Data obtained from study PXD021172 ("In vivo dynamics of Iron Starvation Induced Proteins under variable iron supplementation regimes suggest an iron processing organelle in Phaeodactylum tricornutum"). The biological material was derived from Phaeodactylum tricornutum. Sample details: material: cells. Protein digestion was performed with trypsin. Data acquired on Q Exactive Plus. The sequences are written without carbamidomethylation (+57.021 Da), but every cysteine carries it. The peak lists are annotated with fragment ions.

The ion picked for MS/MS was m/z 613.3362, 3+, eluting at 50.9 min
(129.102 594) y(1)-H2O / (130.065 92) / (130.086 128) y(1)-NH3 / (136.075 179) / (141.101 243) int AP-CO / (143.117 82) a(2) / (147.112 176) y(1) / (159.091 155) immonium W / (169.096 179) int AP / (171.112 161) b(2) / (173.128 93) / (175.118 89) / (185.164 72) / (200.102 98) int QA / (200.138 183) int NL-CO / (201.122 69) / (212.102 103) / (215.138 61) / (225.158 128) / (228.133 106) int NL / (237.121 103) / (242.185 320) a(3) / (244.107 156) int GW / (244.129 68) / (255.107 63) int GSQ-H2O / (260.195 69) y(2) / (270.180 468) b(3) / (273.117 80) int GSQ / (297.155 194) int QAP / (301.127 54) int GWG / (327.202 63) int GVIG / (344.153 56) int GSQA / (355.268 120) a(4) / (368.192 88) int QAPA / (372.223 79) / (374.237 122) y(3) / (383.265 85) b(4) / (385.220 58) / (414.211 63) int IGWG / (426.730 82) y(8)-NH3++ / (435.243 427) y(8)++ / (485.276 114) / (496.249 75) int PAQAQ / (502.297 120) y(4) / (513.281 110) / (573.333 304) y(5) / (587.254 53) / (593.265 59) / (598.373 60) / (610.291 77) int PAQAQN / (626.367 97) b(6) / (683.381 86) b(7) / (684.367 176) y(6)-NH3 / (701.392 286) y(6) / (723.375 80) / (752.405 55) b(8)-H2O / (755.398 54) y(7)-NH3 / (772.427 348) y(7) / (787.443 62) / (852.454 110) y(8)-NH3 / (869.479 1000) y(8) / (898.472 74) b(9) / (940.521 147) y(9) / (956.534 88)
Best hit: IGVIGWGSQAPAQAQNLK, probability 0.99
Modifications: none
Chemical formula: C82H132N24O24
Monoisotopic mass: 1836.9846 Da
Mass error: +1.2 ppm
Share of listed intensity explained: 81%
Bond coverage: 14 of 17
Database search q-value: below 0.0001
Order not shown by the fragments: I1-G2, G5-W6, S8-Q9